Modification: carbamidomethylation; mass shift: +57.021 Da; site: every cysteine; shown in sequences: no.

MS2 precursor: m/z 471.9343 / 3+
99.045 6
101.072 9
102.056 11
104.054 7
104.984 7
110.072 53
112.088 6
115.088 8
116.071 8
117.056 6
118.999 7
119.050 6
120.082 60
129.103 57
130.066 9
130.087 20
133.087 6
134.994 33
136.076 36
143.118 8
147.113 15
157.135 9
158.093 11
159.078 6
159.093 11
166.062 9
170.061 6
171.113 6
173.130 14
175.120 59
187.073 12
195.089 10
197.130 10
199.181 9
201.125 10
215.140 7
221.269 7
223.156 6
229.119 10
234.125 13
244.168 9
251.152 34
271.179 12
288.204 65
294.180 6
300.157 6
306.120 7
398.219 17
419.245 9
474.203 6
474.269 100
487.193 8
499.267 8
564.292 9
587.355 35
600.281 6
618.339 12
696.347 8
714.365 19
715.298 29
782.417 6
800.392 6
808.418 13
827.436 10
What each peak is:
ion	m/z
y1+ +R	175.120
y2+ +L	288.204
y4+ +GE	474.269
y5+ +L	587.355
y5++	294.180
b2+ +LH	251.152
b3+ +F	398.219
b4+ +T	499.267
b6+ +TN	714.365
y1-NH3+	158.093
y2-NH3+	271.179
b6-H2O+	696.347
a2+	223.156
int LG-CO	143.118
int GE-CO	159.078
int LG	171.113
int GE	187.073
int LGE	300.157
imm E	102.056
imm H	110.072
imm R-NH3	112.088
imm F	120.082
Likeliest peptide: LHFTTNLLGELR (99%)
Modified residues: none; Elemental formula: C64H104N18O18; Calculated mass: 1412.7776 Da; Mass error: +2.5 ppm; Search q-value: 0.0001; Protein match: Similar to Na(+)-translocating NADH-quinone reductase subunit A (NqrA, Q1Q240); Neutral mass: 1412.781 Da; Residues whose order the peaks leave open: L1-H2, T5-N6, G9-E10

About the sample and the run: The study's record names Candidatus Kuenenia stuttgartensis and Candidatus Brocadia sapporoensis. Enzyme used for proteolysis: trypsin. Peptides were fragmented with HCD and the spectra were recorded on Q Exactive.